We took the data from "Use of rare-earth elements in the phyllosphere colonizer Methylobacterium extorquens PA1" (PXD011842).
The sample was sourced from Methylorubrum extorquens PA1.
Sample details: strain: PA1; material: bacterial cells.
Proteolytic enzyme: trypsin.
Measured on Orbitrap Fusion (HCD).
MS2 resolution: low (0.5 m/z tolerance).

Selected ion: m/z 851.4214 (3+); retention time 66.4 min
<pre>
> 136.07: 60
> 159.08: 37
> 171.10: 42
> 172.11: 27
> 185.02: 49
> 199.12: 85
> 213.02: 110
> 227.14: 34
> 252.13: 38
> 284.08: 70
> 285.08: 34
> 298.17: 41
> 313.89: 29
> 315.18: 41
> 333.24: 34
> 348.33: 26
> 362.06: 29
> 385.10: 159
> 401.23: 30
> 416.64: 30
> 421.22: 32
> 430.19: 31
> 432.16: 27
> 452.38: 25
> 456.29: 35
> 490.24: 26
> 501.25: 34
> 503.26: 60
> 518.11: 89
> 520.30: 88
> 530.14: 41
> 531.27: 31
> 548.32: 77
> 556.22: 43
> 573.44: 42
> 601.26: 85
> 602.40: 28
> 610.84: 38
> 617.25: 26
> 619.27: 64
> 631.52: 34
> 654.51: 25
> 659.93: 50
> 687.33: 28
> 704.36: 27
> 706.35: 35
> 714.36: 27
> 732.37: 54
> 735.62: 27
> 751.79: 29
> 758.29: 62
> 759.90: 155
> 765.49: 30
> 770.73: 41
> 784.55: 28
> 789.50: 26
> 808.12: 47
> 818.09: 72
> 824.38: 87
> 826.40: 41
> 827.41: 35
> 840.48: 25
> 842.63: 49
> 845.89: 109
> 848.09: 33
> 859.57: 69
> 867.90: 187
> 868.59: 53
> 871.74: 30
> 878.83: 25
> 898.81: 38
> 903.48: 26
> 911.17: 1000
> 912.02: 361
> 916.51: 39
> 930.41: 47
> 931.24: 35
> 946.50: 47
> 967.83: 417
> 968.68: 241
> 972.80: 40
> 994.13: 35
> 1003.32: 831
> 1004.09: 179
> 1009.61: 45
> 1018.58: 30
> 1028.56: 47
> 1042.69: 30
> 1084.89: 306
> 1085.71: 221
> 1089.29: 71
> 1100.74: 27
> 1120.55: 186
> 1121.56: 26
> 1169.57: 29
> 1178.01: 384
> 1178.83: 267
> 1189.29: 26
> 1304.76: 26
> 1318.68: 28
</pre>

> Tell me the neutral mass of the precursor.
By the relation M = (m/z − 1.00728) × 3, M is 2551.242 Da.

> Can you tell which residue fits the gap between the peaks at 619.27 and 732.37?
The interval measures 113.10 and matches leucine or isoleucine (L/I), residue mass 113.08.

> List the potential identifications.
* TPDAYAISSEAQSRPEPYGIMLR (0.98)

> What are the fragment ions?
1318.68 is y11, 659.93 is y11++, 824.38 is y14++, 867.90 is y15++, 911.17 is y16++, 967.83 is y17++, 1003.32 is y18++, 1084.89 is y19++, 1120.55 is y20++, 1178.01 is y21++, 199.12 is b2, 385.10 is b4, 548.32 is b5, 619.27 is b6, 732.37 is b7, 601.26 is b6-H2O, 714.36 is b7-H2O, 171.10 is a2, 520.30 is a5, 136.07 is immonium Y, 602.40 is b6-H2O isotope

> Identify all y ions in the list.
y11, y14, y15, y16, y17, y18, y19, y20 and y21.

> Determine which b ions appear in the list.
b2, b4, b5, b6 and b7.

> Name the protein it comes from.
Amino acid ABC transporter substrate-binding protein (BK022_20160, A0A1S1P2L0), residues 215 to 237; it is shared, with other genes numbering 1.

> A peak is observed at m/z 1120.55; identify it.
m/z 1120.55 is due to y20++, that is, the last 20 residues (AYAISSEAQSRPEPYGIMLR), charge 2+.